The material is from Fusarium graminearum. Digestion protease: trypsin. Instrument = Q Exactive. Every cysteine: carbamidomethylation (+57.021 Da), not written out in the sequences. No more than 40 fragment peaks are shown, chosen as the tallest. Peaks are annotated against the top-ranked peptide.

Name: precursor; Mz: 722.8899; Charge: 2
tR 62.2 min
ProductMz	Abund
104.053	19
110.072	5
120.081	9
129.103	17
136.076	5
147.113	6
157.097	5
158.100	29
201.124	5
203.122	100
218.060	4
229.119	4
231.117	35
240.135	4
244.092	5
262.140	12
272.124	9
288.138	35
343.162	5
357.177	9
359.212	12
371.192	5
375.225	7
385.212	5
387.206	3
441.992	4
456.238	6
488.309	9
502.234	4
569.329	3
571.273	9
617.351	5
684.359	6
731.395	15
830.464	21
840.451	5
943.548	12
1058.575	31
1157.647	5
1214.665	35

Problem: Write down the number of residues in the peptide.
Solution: 13 amino acid residues.

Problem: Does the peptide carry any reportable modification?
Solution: No, nothing to report.

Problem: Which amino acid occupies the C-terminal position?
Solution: Lysine [K].

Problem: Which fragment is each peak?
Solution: y1 at 147.113; y2 at 262.140; y3 at 375.225; y4 at 488.309; y5 at 617.351; y6 at 731.395; y7 at 830.464; y8 at 943.548; y9 at 1058.575; y10 at 1157.647; y11 at 1214.665; b2 at 231.117; b3 at 288.138; b4 at 387.206; b5 at 502.234; y1-H2O at 129.103; a2 at 203.122; a4 at 359.212; VG internal at 157.097; DI-CO internal at 201.124; DI internal at 229.119; NE internal at 244.092; GVD internal at 272.124; VNE internal at 343.162; NEL internal at 357.177; VGVD internal at 371.192; GVDI internal at 385.212; imm M at 104.053

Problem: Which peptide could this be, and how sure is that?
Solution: MVGVDIVNELIDK (0.99)